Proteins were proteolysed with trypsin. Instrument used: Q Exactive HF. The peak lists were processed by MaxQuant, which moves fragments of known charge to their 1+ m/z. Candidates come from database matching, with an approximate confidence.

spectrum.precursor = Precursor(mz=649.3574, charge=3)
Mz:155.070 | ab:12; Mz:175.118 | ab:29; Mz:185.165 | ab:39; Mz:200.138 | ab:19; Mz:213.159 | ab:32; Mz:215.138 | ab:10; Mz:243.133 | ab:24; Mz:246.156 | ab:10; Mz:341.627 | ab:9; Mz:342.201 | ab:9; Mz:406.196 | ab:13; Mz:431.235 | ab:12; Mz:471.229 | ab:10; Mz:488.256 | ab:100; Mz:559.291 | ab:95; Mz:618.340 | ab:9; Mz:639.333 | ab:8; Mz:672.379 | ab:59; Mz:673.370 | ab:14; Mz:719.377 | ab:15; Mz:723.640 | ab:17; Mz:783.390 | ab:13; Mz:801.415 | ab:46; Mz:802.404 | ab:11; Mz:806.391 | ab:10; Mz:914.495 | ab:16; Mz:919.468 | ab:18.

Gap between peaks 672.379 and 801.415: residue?
Gap: 129.036 | Match: glutamate (E) | Residue mass: 129.043

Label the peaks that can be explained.
175.118 = y1 +R | 246.156 = y2 +A | 431.235 = y4 +NA | 488.256 = y5 +G | 559.291 = y6 +A | 672.379 = y7 +L | 801.415 = y8 +E | 914.495 = y9 +L | 213.159 = b2 +VL | 342.201 = b3 +E | 618.340 = b5 +YL | 919.468 = b8 +TAE | 471.229 = y5-NH3 | 185.165 = a2 | 215.138 = internal LT | 243.133 = internal LE | 406.196 = internal LEY

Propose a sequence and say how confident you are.
VLEYLTAEILELAGNAAR - 99%